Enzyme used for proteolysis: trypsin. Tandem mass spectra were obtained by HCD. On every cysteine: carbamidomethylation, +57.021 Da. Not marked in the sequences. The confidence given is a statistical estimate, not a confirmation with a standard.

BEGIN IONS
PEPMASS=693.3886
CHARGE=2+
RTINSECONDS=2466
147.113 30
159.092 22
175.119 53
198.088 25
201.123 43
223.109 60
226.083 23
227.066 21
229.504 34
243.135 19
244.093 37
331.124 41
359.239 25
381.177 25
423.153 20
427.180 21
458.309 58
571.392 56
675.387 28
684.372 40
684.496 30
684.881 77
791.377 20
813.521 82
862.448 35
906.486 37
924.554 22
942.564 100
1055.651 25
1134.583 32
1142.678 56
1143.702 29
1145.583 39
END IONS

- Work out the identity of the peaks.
  175.119 is y1, 201.123 is SL internal, 226.083 is b2-H2O, 227.066 is b2-NH3, 243.135 is LE internal, 244.093 is b2, 331.124 is b3, 359.239 is y3, 427.180 is b4-NH3, 458.309 is y4, 571.392 is y5, 813.521 is y7, 924.554 is y8-H2O, 942.564 is y8, 1055.651 is y9, 1142.678 is y10

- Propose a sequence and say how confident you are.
  QDSLEELIVAIR (confident)

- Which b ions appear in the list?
  b2 and b3.

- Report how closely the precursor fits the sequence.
  The error is +4.7 ppm relative to the theoretical m/z of 693.3854.